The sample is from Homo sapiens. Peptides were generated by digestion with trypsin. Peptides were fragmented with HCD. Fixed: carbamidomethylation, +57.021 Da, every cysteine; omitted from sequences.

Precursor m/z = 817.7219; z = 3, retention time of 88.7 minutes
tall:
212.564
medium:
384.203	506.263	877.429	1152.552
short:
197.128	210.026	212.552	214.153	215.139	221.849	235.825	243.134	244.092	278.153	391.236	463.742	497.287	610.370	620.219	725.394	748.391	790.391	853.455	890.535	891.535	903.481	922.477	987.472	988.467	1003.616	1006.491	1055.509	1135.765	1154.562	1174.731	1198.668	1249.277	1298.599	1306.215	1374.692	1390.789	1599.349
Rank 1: FVHLLDQSDQDFQEELDLMK via the M+1 peak [highly likely, 90%]
PTMs: none
Elemental formula: C108H164N26O37S
Matched intensity: 45%
Bonds covered: 12 of 19
Protein match: Ras GTPase-activating-like protein IQGAP1 (IQGAP1, P46940)
Assigned peaks: 215.139 is internal-EL-CO | 243.134 is internal-EL | 244.092 is internal-DQ | 278.153 is y2 | 384.203 is b3 | 391.236 is y3 | 497.287 is b4 | 506.263 is y4 | 610.370 is b5 | 725.394 is b6 | 748.391 is y6 | 853.455 is b7 | 877.429 is y7 | 922.477 is b8-H2O | 987.472 is y8-H2O | 988.467 is y8-NH3 | 1055.509 is b9 | 1152.552 is y9 | 1298.599 is b11